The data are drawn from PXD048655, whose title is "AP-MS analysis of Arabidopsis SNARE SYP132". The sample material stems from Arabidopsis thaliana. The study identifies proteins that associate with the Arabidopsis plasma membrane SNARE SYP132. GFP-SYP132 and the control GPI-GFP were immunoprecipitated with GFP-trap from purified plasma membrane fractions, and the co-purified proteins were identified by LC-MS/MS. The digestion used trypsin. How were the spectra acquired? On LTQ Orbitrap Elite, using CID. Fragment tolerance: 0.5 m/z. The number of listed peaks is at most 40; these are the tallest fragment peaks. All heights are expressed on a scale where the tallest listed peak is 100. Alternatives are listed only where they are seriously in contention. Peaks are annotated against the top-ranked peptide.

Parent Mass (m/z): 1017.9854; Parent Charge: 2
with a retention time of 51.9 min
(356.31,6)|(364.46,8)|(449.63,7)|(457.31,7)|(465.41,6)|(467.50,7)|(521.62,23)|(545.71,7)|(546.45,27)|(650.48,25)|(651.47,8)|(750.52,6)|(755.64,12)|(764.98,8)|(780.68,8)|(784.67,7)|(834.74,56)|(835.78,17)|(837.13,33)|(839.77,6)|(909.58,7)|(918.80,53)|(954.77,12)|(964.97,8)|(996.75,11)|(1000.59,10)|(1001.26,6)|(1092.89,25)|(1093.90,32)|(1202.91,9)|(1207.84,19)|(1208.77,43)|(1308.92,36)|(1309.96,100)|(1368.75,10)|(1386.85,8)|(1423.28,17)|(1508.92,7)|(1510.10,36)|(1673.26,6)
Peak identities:
m/z 521.62: y4
m/z 650.48: y5
m/z 834.74: y7
m/z 1092.89: y9
m/z 1207.84: y10
m/z 1308.92: y11
m/z 1508.92: y13
m/z 364.46: b3
m/z 651.47: y5 13C
m/z 835.78: y7 13C
Top candidate: AEYYSITDEEALEAFKR (99%)
Elemental formula: C91H135N21O32 | Monoisotopic mass: 2033.9582 Da | Mass error: -1.0 ppm | Intensity explained: 30% | Backbone bonds with an ion: 8 of 16 | Observed mass: 2033.956 Da